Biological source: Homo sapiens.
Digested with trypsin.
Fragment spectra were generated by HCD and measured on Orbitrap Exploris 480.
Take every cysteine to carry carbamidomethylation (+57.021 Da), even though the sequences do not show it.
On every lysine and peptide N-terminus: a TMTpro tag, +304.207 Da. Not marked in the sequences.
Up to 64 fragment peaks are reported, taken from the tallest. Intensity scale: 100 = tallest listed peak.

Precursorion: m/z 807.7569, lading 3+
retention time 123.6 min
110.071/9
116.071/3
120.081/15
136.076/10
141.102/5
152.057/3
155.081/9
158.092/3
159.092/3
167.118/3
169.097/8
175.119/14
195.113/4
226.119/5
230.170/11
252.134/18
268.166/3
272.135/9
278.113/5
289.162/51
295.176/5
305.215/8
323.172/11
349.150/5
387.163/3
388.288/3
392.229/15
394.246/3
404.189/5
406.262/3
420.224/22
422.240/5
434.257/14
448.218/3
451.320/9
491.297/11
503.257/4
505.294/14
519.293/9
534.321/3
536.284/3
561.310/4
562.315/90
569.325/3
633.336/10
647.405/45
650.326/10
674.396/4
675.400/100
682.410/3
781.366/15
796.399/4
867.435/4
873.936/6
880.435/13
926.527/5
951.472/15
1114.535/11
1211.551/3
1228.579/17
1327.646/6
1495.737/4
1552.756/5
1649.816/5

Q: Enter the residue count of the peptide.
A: Residues: 20.

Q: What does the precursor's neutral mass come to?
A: Neutral mass = 3 × (m/z − 1.00728) = 2420.249 Da.

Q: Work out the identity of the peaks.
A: F immonium 120.081, Y immonium 136.076, PA-28 internal 141.102, PG internal 155.081, y1-17 158.092, PP-28 internal 167.118, PA internal 169.097, y1 175.119, PP internal 195.113, GPA internal 226.119, y4(2+) 252.134, GIP internal 268.166, y2-17 272.135, NY internal 278.113, y2 289.162, tag ion 305.215, PGPA internal 323.172, NYA internal 349.150, y3-17 387.163, y3 404.189, a1 406.262, PPGPA internal 420.224, PGPAV internal 422.240, b1 434.257, AVNY internal 448.218, y4 503.257, b2 505.294, PPGPAV internal 519.293, a3 534.321, PGPAVN internal 536.284, b3 562.315, a4 647.405, y5 650.326, b4 675.400, y6 781.366, y16(2+) 873.936, y7 880.435, b7 926.527, y8 951.472, y9 1114.535, y10-17 1211.551, y10 1228.579, y11 1327.646, y13 1495.737, y14 1552.756, y15 1649.816

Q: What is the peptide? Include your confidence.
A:
1. EAGIPPGPAVNYAVMFVDNR (prob. 99%)

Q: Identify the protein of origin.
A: Uncharacterized protein C19orf47 (C19orf47, Q8N9M1), residues 54 to 73.

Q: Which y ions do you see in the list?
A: y1, y2, y3, y4, y5, y6, y7, y8, y9, y10, y11, y13, y14, y15 and y16.

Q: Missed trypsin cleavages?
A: There are none.